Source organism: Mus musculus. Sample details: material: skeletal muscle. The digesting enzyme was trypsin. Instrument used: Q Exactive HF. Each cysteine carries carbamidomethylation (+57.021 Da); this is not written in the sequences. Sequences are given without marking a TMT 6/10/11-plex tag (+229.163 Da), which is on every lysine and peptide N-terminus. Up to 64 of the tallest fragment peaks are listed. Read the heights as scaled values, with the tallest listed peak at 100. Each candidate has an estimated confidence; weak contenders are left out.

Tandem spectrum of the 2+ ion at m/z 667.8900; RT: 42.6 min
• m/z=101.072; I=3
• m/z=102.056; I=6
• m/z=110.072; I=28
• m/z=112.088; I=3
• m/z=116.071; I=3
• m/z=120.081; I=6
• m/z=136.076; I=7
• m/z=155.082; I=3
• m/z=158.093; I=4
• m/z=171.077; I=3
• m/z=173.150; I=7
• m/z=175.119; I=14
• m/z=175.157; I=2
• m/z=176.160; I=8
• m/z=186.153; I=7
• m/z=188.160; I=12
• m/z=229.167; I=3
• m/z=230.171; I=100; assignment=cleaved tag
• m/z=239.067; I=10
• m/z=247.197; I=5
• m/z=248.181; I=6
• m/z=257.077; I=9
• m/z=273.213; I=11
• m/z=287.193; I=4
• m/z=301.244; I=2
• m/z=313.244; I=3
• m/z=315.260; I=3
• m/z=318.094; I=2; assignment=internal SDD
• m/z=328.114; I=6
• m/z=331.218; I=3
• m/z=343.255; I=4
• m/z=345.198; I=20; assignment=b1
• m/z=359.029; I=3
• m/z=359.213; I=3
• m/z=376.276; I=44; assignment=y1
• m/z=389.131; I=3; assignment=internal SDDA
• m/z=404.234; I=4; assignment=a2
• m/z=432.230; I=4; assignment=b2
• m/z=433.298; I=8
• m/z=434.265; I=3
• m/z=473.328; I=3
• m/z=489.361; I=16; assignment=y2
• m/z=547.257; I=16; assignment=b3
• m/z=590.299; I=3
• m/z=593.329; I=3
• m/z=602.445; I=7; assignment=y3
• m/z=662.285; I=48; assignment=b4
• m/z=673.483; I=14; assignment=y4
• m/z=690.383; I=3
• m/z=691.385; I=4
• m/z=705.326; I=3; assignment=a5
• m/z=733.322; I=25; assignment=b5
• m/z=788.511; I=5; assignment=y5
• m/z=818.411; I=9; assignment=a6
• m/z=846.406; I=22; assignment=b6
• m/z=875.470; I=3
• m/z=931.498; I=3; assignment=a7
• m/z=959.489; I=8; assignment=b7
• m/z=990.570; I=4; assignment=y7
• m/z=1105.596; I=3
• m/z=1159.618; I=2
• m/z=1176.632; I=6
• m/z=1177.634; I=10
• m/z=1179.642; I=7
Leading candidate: DSDDALLK 0.90
Mods: only the fixed ones; Explained intensity: 59%; Bond coverage: 7 of 7; Source protein: 26S proteasome non-ATPase regulatory subunit 4 (Psmd4, O35226); Position in protein: 255-262; Taxon: Mus musculus; Observed mass: 1333.765 Da; Residues the ladder does not order: none